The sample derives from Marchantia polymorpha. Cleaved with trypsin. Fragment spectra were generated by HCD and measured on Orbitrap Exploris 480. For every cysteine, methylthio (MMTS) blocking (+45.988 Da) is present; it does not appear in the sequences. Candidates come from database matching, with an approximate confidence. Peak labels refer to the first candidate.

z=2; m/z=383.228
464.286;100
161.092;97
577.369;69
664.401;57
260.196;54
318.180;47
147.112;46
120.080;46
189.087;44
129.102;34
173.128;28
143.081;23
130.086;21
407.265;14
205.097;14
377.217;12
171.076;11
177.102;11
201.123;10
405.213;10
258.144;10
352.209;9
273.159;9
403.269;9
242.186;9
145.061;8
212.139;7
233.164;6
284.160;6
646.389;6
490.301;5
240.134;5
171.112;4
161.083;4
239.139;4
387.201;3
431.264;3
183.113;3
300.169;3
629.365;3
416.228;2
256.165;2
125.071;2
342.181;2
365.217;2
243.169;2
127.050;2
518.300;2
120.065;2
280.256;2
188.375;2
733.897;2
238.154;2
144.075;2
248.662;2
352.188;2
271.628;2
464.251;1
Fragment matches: 147.112 -> y1 | 260.196 -> y2 | 407.265 -> y3 | 464.286 -> y4 | 577.369 -> y5 | 664.401 -> y6 | 189.087 -> b2 | 129.102 -> y1-H2O | 130.086 -> y1-NH3 | 242.186 -> y2-H2O | 243.169 -> y2-NH3 | 646.389 -> y6-H2O | 171.076 -> b2-H2O | 284.160 -> b3-H2O | 161.092 -> a2 | 171.112 -> IG internal | 173.128 -> SI-CO internal | 177.102 -> GF-CO internal | 183.113 -> SI-H2O internal | 201.123 -> SI internal | 205.097 -> GF internal | 240.134 -> SIG-H2O internal | 258.144 -> SIG internal | 318.180 -> IGF internal | 405.213 -> SIGF internal | 431.264 -> IGFL internal | 120.080 -> imm F
First choice: TSIGFLK
Match probability: 95%
Not ruled out: none
Modifications: none | Explained intensity: 85% | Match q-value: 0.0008